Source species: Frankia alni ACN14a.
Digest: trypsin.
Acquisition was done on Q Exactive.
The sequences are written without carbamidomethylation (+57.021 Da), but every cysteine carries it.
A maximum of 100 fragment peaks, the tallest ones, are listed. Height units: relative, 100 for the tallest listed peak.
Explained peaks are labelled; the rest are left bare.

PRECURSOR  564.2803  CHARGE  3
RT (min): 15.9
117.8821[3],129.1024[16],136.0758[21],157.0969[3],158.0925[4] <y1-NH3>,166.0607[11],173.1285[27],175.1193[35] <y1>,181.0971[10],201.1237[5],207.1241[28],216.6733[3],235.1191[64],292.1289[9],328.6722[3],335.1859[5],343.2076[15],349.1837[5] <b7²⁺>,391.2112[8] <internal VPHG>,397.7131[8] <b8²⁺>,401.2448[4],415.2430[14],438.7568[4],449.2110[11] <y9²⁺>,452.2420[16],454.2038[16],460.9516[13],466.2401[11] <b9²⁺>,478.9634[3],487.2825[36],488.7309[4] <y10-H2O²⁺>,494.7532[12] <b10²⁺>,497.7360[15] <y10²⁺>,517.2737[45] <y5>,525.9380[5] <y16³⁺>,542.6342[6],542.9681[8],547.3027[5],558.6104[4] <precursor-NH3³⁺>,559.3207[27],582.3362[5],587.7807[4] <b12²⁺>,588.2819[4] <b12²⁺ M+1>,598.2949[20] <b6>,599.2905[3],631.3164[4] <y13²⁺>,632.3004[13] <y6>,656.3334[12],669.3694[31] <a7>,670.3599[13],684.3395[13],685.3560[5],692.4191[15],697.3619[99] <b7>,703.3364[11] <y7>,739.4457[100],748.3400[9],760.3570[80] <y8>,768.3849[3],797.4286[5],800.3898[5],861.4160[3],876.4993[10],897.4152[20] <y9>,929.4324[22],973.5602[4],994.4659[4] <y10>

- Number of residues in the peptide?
  Number of residues: 17.

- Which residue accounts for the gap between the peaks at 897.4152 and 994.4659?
  gap=97.0507; residue=proline (P); residue mass=97.0528

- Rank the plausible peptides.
  - DASRPAVPHGADSPSAR - very high, 98%
Likely interfering peptide: TVEGSPTDPAR (2+), giving b2 201.1237, y3 343.2076, y6 656.3334, y8 800.3898, y9 929.4324